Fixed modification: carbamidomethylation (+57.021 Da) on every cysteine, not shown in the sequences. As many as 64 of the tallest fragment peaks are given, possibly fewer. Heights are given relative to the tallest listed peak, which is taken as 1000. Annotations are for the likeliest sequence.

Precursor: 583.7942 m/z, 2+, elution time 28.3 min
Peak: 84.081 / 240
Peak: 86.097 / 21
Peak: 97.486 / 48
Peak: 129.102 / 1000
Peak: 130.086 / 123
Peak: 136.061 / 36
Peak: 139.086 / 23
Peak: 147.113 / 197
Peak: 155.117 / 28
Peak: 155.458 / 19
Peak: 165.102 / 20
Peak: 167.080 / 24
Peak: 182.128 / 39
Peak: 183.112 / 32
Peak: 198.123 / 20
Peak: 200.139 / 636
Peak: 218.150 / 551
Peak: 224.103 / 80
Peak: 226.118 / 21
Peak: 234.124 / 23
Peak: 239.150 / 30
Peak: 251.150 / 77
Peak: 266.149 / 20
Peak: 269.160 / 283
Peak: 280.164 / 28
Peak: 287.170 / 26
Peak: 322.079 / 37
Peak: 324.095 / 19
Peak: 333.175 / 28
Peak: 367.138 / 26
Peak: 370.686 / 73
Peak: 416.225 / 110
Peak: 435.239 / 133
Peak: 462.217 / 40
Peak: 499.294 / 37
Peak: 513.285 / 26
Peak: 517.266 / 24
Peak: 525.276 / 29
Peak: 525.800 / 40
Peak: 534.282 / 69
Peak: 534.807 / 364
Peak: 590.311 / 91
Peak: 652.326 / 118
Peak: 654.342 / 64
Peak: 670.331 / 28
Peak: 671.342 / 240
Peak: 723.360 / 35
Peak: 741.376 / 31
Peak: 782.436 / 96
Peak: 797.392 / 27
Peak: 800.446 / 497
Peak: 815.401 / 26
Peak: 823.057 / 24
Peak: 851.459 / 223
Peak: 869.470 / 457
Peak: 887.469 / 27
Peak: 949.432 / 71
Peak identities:
m/z 147.113: y1
m/z 218.150: y2
m/z 333.175: y3
m/z 462.217: y4
m/z 590.311: y5
m/z 800.446: y7
m/z 200.139: b2
m/z 367.138: b3
m/z 949.432: b8
m/z 129.102: y1-H2O
m/z 130.086: y1-NH3
m/z 782.436: y7-H2O
m/z 869.470: y8-H3PO4
m/z 435.239: y8-H3PO4^2
m/z 182.128: b2-H2O
m/z 183.112: b2-NH3
m/z 269.160: b3-H3PO4
m/z 851.459: b8-H3PO4
m/z 534.807: prec-H3PO4^2
m/z 654.342: int PLKEDA
m/z 84.081: Imm-K-NH3
m/z 86.097: Imm-L/I
Matches: {"AKS(ph)PLKEDAK": "near certain, 99%"}
Modifications: phosphorylation on S3
Formula: C47H84N13O19P
Error: -0.5 ppm
Backbone bonds with an ion: 7 of 9
Neutral mass: 1165.574 Da
Order not shown by the fragments: A1-K2, P4-L5

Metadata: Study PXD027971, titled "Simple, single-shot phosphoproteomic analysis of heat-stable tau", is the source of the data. Species listed for the study: Macaca mulatta and Rattus norvegicus. Conditions of this sample: material: dorsolateral prefrontal cortex; time: 25.3 years of age; age group: aged; extract: heat-stable fraction, TiO2 phosphopeptide enrichment. The digest was prepared with trypsin. MS used: Q Exactive.